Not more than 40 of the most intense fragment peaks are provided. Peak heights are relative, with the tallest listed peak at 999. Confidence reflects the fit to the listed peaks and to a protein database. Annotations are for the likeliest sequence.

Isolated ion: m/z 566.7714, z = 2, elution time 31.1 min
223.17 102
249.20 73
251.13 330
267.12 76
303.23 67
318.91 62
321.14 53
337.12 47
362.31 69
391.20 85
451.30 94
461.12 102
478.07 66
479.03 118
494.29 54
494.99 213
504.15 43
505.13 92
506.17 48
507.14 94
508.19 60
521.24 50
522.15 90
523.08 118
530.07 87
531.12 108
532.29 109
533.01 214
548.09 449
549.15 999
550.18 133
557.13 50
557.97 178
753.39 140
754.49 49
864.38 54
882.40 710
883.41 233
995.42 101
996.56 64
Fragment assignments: 461.12 is y4, 753.39 is y6 +YE, 882.40 is y7 +E, 995.42 is y8 +I, 251.13 is b2 +HI, 864.38 is y7-H2O, 362.31 is b3-H2O, 223.17 is a2, 557.97 is parent-H2O++, 754.49 is y6 isotope, 883.41 is y7 isotope, 996.56 is y8 isotope
Proposed sequence: HIEYETANR (prob. 0.99)
Mods: none
Elemental formula: C48H73N15O17
Monoisotopic mass: 1131.5309 Da
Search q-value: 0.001
Protein match: Elongation factor Tu (tuf, P50062)
Organism: Borreliella burgdorferi
Measured neutral mass: 1131.528 Da

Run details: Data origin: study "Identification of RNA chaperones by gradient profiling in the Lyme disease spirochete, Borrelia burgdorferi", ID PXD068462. The analysed material came from Borreliella burgdorferi. The sample: run type: fraction series; strain: B31-5A4; material: cell lysate; medium: BSK-II medium; extract: glycerol gradient 10-40% fraction; fraction: fraction 5. The protease used was trypsin. Peptides were fragmented with CID and the spectra were recorded on LTQ Orbitrap Velos. MS2 resolution: low (0.5 m/z tolerance).